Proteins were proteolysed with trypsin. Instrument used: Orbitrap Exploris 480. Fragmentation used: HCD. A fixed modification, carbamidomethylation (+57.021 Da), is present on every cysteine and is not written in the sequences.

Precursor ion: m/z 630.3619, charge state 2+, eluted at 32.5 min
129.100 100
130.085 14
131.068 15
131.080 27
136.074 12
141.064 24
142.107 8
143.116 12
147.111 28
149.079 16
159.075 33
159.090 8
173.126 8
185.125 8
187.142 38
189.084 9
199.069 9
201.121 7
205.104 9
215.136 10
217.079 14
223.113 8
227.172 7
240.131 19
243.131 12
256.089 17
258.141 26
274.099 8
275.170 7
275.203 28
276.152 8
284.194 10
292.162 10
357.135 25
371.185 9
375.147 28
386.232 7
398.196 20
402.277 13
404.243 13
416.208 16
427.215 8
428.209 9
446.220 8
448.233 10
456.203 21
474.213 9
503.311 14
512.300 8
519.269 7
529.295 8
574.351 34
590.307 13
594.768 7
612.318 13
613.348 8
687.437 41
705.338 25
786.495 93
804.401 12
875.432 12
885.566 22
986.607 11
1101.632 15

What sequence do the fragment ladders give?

Neutral precursor mass: 1258.709 Da, from m/z 630.3619 at charge 2+.

y series, read from the C-terminus, starting from water plus a proton (19.018):
y1 147.111: +128.093 = K
y2 275.203: +128.092 = K
y3 404.243: +129.040 = E
y4 503.311: +99.068 = V
y5 574.351: +71.040 = A
y6 687.437: +113.086 = L/I
y7 786.495: +99.058 = V
y8 885.566: +99.071 = V
y9 986.607: +101.041 = T
y10 1101.632: +115.025 = D
From the last y ion to the whole peptide (MH+): 158.08 = a mass that would fit A + S, or G + T

From the N-terminus, the b series, with one proton (1.007) as its origin:
b2 159.075: +158.068 = a mass that would fit A + S, or G + T
b3 274.099: +115.024 = D
b4 375.147: +101.048 = T
b5 474.213: +99.066 = V

Reading, N- to C-terminus: [158.068 Da]DTVVLAVEKK (unresolved stretches are given as masses). L stands for leucine or isoleucine, which have the same mass.

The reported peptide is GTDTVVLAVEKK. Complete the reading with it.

Gap 158.068 -> GT (158.069)
The peptide's calculated mass is 1258.713 Da.

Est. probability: 99%
Interpreted peaks:
  129.10 y(1)-H2O
  786.50 y(7)
  687.44 y(6)
  574.35 y(5)
  159.08 b(2)
  375.15 b(4)
  275.20 y(2)
  147.11 y(1)
  131.08 a(2)
  258.14 internal EK
  357.14 b(4)-H2O
  141.06 b(2)-H2O
  885.57 y(8)
  456.20 b(5)-H2O
  240.13 internal EK-H2O
  256.09 b(3)-H2O
  1101.63 y(10)
  217.08 internal TD
  503.31 y(4)
  130.09 y(1)-NH3
  404.24 y(3)
  986.61 y(9)
  284.19 internal VLA
  189.08 internal TD-CO
  474.21 b(5)
  199.07 internal TD-H2O
  446.22 a(5)
  173.13 internal TV-CO
  274.10 b(3)
  185.13 internal LA
  386.23 y(3)-H2O
  201.12 internal TV